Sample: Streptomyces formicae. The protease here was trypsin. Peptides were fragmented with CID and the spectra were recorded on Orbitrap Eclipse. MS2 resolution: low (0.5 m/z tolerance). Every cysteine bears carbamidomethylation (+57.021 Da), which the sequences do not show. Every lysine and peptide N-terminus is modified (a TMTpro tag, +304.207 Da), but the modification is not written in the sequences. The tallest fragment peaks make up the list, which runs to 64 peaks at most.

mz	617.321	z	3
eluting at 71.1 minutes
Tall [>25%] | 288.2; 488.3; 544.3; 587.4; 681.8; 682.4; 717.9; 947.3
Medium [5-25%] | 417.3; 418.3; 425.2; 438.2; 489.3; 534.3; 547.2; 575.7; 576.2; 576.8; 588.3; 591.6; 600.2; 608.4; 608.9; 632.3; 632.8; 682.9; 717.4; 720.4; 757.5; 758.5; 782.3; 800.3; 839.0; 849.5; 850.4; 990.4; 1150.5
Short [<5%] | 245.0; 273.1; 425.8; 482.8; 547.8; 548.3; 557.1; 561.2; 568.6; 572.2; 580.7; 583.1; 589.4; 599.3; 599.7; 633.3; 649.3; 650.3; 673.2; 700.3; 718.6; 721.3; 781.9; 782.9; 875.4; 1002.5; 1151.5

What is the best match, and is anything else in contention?
GTADAEDEGLVAELR
Est. probability: 99%

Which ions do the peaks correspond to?
288.2 [y2+], 417.3 [y3+], 418.3 [y3+ isotope], 482.8 [b7++], 488.3 [y4+], 489.3 [y4+ isotope], 534.3 [b3+], 547.2 [b8++], 576.2 [b9++], 587.4 [y5+], 632.3 [b10++], 649.3 [b4+], 681.8 [b11++], 717.4 [b12++], 720.4 [b5+], 721.3 [b5+ isotope], 757.5 [y7+], 758.5 [y7+ isotope], 782.3 [b13++], 849.5 [b6+], 1150.5 [b9+], 1151.5 [b9+ isotope]

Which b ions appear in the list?
b3, b4, b5, b6, b7, b8, b9, b10, b11, b12 and b13.

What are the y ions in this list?
y2, y3, y4, y5 and y7.